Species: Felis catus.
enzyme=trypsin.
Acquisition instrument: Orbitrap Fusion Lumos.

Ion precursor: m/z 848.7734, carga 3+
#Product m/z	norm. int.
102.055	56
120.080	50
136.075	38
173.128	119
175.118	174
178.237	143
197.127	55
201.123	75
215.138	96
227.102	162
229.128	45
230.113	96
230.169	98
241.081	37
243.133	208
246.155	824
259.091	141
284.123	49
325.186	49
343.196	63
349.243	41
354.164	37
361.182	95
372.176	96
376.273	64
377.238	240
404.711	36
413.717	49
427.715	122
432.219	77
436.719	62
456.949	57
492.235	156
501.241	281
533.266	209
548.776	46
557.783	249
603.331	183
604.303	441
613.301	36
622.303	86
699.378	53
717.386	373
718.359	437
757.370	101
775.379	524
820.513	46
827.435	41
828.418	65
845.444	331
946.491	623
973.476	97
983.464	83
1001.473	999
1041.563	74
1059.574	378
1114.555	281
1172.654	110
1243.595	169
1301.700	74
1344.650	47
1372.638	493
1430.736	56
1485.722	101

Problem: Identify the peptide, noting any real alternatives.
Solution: (tmt)-FPEDGPELEEILTQLATADAR
Est. probability: 0.99

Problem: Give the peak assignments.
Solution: [(102.055, "imm. E"), (120.080, "imm. F"), (175.118, "y1"), (197.127, "internal LT-H2O"), (215.138, "internal LT"), (227.102, "internal PE"), (229.128, "y2-NH3"), (230.113, "internal TQ"), (230.169, "cleaved tag"), (241.081, "internal EE-H2O"), (243.133, "internal EL"), (246.155, "y2"), (259.091, "internal EE"), (284.123, "internal GPE"), (325.186, "internal LTQ-H2O"), (343.196, "internal LTQ"), (349.243, "a1"), (354.164, "internal ELE-H2O"), (361.182, "y3"), (372.176, "internal ELE"), (377.238, "b1"), (432.219, "y4"), (533.266, "y5"), (603.331, "b3"), (604.303, "y6"), (699.378, "y7-H2O"), (717.386, "y7"), (718.359, "b4"), (757.370, "b5-H2O"), (775.379, "b5"), (827.435, "y8-H2O"), (828.418, "y8-NH3"), (845.444, "y8"), (946.491, "y9"), (973.476, "a7"), (983.464, "b7-H2O"), (1001.473, "b7"), (1041.563, "y10-H2O"), (1059.574, "y10"), (1114.555, "b8"), (1172.654, "y11"), (1243.595, "b9"), (1301.700, "y12"), (1344.650, "a10"), (1372.638, "b10"), (1430.736, "y13"), (1485.722, "b11")]

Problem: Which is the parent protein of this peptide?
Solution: Dipeptidyl aminopeptidase III (P3H1, A0ABI8ASH2), residues 806 to 826.